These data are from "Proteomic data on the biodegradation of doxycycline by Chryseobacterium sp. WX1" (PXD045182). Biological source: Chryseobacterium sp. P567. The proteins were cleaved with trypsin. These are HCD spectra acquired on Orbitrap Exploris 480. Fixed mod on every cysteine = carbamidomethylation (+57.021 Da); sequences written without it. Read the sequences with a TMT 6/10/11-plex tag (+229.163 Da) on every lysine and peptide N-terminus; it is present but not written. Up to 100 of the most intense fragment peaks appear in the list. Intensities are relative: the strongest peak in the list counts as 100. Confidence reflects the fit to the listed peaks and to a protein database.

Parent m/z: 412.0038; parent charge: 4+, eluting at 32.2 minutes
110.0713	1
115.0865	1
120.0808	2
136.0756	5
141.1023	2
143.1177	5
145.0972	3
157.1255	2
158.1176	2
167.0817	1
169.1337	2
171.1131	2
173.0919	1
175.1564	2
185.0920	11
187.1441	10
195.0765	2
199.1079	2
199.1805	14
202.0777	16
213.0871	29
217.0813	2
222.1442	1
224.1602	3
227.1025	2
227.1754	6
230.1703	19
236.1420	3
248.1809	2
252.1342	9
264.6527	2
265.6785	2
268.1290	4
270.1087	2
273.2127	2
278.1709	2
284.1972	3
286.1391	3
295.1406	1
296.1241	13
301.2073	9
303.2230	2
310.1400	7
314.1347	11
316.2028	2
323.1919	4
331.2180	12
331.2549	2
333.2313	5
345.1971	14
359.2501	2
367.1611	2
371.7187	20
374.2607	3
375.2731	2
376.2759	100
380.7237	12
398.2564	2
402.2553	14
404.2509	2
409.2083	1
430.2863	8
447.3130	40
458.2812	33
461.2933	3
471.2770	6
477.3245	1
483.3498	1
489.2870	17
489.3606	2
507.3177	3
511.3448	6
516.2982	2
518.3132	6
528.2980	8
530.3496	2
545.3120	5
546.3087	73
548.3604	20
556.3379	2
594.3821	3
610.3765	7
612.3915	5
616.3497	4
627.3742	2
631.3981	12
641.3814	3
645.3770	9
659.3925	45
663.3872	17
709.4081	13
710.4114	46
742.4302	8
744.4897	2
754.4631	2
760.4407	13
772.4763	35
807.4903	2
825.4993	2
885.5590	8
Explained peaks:
- internal GI-CO, 143.1177
- internal TA-CO, 145.0972
- internal GI, 171.1131
- internal TA, 173.0919
- internal PD-CO, 185.0920
- internal II-CO, 199.1805
- internal PD, 213.0871
- internal DT, 217.0813
- y2²⁺, 224.1602
- internal II, 227.1754
- intact tag, 230.1703
- y3-H2O²⁺, 265.6785
- internal GII, 284.1972
- internal PDT-H2O, 296.1241
- a1, 303.2230
- internal PDT, 314.1347
- y4-H2O²⁺, 323.1919
- b1, 331.2180
- y1-NH3, 359.2501
- y5-H2O²⁺, 371.7187
- a2, 374.2607
- y1, 376.2759
- y5²⁺, 380.7237
- b2, 402.2553
- y2-NH3, 430.2863
- y2, 447.3130
- a3, 461.2933
- b3-H2O, 471.2770
- b3, 489.2870
- a4, 518.3132
- b4-H2O, 528.2980
- y3-H2O, 530.3496
- b4, 546.3087
- y3, 548.3604
- a5, 631.3981
- b5-H2O, 641.3814
- y4-H2O, 645.3770
- b5, 659.3925
- y4, 663.3872
- y5-H2O, 742.4302
- b6-H2O, 754.4631
- y5, 760.4407
- b6, 772.4763
- b7, 885.5590
Peptide: TASGIIIPDTAK (99%)
PTMs: only the fixed ones
Chemical formula: C68[13C]8H131N15[15N]2O22
Calculated monoisotopic mass: 1643.9864 Da
Intensity explained: 70%
Bond coverage: 11 of 11
Observed mass: 1643.986 Da
Residues whose order the peaks leave open: none